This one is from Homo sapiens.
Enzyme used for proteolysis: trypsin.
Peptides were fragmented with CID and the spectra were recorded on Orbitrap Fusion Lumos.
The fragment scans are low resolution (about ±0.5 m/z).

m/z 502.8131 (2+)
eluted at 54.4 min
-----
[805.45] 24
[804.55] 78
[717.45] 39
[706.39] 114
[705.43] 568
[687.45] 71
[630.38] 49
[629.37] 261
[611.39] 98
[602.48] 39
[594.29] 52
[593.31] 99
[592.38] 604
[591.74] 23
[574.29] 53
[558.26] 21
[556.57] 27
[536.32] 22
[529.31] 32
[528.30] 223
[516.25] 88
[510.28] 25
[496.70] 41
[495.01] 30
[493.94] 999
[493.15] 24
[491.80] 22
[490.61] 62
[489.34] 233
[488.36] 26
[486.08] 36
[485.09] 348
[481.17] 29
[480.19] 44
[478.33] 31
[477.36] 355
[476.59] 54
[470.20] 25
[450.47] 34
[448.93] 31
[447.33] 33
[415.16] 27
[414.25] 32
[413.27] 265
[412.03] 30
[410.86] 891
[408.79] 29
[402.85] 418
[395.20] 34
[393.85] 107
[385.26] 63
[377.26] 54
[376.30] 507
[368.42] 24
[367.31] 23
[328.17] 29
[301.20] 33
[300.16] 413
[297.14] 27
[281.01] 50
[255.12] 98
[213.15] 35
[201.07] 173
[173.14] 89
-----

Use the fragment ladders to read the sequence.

Taking the precursor at m/z 502.8131 with its charge of 2+, we get a neutral mass of 1003.612 Da.

Beginning at water plus a proton (19.018), read the y ions from the C-terminus:
y1 376.30: +357.28 = K(+229.16)
y2 477.36: +101.06 = T
y3 592.38: +115.02 = D
y4 705.43: +113.05 = L/I
y5 804.55: +99.12 = V
MH+ minus the last y ion: 200.07 = a gap that could be A + E, or L/I + S, or T + V

b series (read from the N-terminus; start 1.007, a proton):
b2 201.07: +200.06 = a gap that could be A + E, or L/I + S, or T + V
b3 300.16: +99.09 = V
b4 413.27: +113.11 = L/I
b5 528.30: +115.03 = D
b6 629.37: +101.07 = T
Whole peptide (MH+, less water) minus the last b ion: 357.24 = K(+229.16)

Together the steps give [gap 200.06]VLDTK[TMT6plex], with each open stretch written as its mass. L = Leu or Ile.

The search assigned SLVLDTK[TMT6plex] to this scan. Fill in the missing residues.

- SL: calculated 200.116, observed 200.06
The peptide's calculated mass is 1003.612 Da.

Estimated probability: 0.98
Peak identities:
parent-H2O++: 493.94
y3: 592.38
y4: 705.43
y1: 376.30
y5++: 402.85
b3: 300.16
y2: 477.36
b4: 413.27
b6: 629.37
b5: 528.30
b2: 201.07
y4 M+1: 706.39
y5-H2O++: 393.85
y3 M+1: 593.31
b6-H2O: 611.39
a2: 173.14
y5: 804.55
y4-H2O: 687.45
a4: 385.26
y1 M+1: 377.26
b6 M+1: 630.38
b4-H2O: 395.20
b4 M+1: 414.25
b5 M+1: 529.31
y2 M+1: 478.33
b5-H2O: 510.28
y5 M+1: 805.45